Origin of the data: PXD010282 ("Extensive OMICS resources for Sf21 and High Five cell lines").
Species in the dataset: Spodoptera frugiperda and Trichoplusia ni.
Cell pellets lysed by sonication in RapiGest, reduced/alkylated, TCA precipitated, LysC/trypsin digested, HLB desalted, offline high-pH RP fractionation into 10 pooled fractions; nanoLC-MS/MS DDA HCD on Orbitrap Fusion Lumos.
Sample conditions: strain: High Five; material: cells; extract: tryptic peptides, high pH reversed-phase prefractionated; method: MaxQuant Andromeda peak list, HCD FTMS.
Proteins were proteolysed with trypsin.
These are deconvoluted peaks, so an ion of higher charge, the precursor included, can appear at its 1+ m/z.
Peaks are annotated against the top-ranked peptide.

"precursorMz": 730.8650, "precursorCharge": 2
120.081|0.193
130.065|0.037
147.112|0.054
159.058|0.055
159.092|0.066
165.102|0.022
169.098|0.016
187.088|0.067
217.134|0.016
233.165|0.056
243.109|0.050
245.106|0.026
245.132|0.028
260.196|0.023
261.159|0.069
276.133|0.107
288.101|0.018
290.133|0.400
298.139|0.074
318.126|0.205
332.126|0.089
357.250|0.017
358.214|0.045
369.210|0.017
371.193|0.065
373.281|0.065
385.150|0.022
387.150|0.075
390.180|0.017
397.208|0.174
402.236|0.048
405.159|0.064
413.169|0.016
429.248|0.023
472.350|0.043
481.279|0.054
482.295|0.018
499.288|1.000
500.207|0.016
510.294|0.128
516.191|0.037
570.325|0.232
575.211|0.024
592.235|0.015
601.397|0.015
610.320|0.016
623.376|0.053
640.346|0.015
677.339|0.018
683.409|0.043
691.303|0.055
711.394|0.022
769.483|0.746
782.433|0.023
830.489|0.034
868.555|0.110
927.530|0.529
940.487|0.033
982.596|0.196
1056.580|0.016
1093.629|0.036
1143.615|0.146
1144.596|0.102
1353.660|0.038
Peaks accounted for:
y1 147.112
y4 402.236
y5 499.288
y6 570.325
y7 683.409
y8 830.489
y9 927.530
y10 1056.580
y11 1143.615
b2 318.126
b3 405.159
y5-H2O 481.279
b3-H2O 387.150
b4-H2O 516.191
a2 290.133
int(AP) 169.098
int(FI-CO) 233.165
int(FI) 261.159
int(PFI) 358.214
int(PFIA) 429.248
immonium F 120.081
immonium W 159.092
Potential peptides: {"MWSEPFIAPPTGK": 0.99}
PTMs: none
Calculated mass: 1459.7170 Da
Precursor mass error: -1.0 ppm
Matched intensity: 56%
Bond coverage: 9 of 12
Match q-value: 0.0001
Neutral mass: 1459.715 Da
Stretches of unproven order: M1-W2, P10-G12